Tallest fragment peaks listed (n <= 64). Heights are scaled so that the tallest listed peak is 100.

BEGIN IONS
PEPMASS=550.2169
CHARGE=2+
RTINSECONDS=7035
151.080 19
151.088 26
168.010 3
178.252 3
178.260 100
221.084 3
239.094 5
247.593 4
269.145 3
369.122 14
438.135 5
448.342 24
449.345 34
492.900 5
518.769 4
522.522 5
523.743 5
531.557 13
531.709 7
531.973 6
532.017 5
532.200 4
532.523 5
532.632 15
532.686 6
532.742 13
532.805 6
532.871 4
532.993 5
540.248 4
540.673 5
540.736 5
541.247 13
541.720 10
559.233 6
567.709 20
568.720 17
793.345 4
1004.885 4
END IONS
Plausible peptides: no peptide assigned

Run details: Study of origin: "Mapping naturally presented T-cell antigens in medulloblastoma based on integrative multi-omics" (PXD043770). Sample source (organism): Homo sapiens. The samples were not digested with a protease. Peptides were fragmented with CID and the spectra were recorded on Orbitrap Fusion Lumos.